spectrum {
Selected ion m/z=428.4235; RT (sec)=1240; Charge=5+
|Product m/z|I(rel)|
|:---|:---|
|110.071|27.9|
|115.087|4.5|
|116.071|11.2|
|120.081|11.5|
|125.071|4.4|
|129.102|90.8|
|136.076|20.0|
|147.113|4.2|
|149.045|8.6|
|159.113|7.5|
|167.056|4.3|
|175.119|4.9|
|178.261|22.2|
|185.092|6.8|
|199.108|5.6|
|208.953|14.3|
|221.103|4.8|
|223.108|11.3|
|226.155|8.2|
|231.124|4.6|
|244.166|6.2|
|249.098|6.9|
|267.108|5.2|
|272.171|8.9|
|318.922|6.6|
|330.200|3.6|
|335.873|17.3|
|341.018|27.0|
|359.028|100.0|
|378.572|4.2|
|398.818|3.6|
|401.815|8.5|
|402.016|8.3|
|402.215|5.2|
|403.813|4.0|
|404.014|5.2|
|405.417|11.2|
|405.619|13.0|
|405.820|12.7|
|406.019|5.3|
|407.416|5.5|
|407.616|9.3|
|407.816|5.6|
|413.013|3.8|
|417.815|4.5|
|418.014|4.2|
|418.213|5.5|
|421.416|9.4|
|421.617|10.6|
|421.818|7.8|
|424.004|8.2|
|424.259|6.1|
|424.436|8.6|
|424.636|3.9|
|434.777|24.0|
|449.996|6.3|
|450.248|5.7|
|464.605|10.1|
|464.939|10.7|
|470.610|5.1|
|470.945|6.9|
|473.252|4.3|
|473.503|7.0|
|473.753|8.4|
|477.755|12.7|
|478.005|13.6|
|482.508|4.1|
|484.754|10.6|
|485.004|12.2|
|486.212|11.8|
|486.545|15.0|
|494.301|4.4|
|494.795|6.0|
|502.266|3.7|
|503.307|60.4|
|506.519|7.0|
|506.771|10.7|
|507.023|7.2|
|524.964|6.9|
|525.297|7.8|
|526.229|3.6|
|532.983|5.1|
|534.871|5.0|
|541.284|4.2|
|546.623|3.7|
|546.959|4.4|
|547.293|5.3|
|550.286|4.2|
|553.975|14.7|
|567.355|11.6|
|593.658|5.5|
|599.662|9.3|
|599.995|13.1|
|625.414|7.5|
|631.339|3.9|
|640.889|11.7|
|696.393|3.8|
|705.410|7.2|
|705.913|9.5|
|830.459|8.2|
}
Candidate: DPEHSYEFKHSRPKKPR
Confidence: confident, 99%
Modified residues: none; Elemental formula: C95H144N30O27; Calculated monoisotopic mass: 2137.0817 Da; Matched intensity: 34%; Protein's organism: Homo sapiens; Measured neutral mass: 2137.081 Da
Peaks accounted for:
y1 175.119
y2 272.171
y5 625.414
y7++ 434.777
y8++ 503.307
y8+++ 335.873
y9++ 567.355
y9+++ 378.572
y10++ 640.889
y11++ 705.410
y11+++ 470.610
y12+++ 524.964
y13++ 830.459
y13+++ 553.975
y14+++ 599.662
y16^5 405.417
y8-H2O++ 494.301
y8-NH3++ 494.795
a2 185.092
immonium H 110.071
immonium F 120.081
immonium Y 136.076
y16^5 M+1 405.619
y16^5 M+2 405.820
y16^5 M+3 406.019
y11+++ M+1 470.945
y12+++ M+1 525.297
y14+++ M+1 599.995
y11++ M+1 705.913

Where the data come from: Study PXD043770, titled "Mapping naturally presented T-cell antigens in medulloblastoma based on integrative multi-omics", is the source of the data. The sample comes from Homo sapiens. Sample conditions: material: brain tumor tissue; clinical group: medulloblastoma; extract: HLA class II immunoprecipitation (Tü39 and L243). Digestion: none; peptides measured without protease treatment. Mass spectrometer Orbitrap Fusion Lumos, fragmentation HCD.